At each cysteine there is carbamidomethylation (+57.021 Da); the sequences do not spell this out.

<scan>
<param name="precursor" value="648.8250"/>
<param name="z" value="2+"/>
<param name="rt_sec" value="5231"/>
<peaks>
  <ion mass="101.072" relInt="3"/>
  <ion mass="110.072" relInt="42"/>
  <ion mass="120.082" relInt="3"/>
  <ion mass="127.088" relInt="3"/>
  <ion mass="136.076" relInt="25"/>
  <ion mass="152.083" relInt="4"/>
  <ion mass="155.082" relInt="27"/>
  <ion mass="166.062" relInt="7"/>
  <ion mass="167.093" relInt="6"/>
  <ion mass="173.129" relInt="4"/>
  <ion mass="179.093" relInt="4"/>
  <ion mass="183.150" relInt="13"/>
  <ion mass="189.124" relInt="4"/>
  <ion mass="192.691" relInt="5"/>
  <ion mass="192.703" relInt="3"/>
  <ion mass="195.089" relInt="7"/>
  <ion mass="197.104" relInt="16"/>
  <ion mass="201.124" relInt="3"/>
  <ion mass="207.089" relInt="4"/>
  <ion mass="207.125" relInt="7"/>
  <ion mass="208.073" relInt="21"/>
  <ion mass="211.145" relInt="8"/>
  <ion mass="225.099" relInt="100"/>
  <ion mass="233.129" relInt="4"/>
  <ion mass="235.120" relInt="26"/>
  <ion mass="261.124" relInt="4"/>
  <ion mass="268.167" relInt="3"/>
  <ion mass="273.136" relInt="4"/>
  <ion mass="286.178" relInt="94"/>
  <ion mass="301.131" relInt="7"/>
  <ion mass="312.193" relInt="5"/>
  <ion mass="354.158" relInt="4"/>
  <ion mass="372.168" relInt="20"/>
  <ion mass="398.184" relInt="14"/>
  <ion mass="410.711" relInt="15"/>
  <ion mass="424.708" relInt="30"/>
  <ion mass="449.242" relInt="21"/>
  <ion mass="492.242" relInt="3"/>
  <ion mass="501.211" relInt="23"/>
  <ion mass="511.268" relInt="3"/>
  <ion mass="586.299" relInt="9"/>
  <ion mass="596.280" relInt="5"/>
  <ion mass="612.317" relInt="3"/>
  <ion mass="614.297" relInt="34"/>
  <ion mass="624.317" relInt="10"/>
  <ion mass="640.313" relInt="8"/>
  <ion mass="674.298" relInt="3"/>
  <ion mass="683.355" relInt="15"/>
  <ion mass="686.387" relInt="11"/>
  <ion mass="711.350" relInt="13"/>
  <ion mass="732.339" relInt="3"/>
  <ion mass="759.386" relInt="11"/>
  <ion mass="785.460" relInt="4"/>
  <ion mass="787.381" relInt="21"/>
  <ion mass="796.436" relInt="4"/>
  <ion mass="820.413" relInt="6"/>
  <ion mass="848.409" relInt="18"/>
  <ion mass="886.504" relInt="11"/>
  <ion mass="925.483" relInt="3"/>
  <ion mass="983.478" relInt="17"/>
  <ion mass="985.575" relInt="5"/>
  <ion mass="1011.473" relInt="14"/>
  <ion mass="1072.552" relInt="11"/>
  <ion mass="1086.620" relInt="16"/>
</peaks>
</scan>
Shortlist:
1. SHFELPHYPGL | 0.99
Mods: none; Molecular formula: C62H85N15O16; Theoretical neutral mass: 1295.6299 Da; Precursor mass error: +4.3 ppm; Bonds covered: 8 of 10; Species: Homo sapiens; Precursor neutral mass: 1295.635 Da; Stretches of unproven order: S1-H2, G10-L11
Fragment annotation: H immonium (110.072); F immonium (120.082); PG-CO internal (127.088); Y immonium (136.076); PG internal (155.082); LP-CO internal (183.150); y2 (189.124); a2 (197.104); b2-H2O (207.089); PH-CO internal (207.125); LP internal (211.145); b2 (225.099); YP-CO internal (233.129); PH internal (235.120); YP internal (261.124); y3-H2O (268.167); HY-CO internal (273.136); y3 (286.178); HY internal (301.131); b3-H2O (354.158); b3 (372.168); PHY internal (398.184); b7++ (424.708); y4 (449.242); b4 (501.211); LPHY internal (511.268); y5 (586.299); b5-H2O (596.280); b5 (614.297); precursor-NH3++ (640.313); y6 (683.355); b6 (711.350); y7 (796.436); a7 (820.413); b7 (848.409); y8 (925.483); a8 (983.478); b8 (1011.473); y9 (1072.552)

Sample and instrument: Species of origin: Homo sapiens. Sample details: material: saliva; clinical group: healthy. How were the ions fragmented? By HCD.